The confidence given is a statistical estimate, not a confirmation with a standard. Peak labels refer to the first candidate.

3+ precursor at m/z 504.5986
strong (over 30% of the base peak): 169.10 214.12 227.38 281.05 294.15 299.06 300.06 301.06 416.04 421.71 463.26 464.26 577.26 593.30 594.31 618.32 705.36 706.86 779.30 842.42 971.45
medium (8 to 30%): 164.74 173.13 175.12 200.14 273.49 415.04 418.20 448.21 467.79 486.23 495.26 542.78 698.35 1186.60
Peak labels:
y1 175.12
y4 448.21
y5 577.26
y6 705.36
y7 842.42
y7^2+ 421.71
y8 971.45
y8^2+ 486.23
y9^2+ 542.78
y10^2+ 593.30
y12^2+ 706.86
b2 214.12
y12-17^2+ 698.35
Proposed peptides:
1) VNITLEHKESGER [99%]
PTMs: none
Monoisotopic mass: 1510.7740 Da
Precursor mass error: +0.0 ppm
Matched intensity: 44%
Backbone bonds with an ion: 10 of 12
Organism: Streptococcus pneumoniae

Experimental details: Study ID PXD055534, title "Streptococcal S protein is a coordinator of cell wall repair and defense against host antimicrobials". Sampled organism(s): Streptococcus pneumoniae D39. Conditions of this sample: strain: D39; material: cell lysate; medium: C+Y medium; time: exponential phase (OD600 0.2); extract: GFP-Trap pull-down. The digesting enzyme was trypsin. Measured on Orbitrap Exploris 480.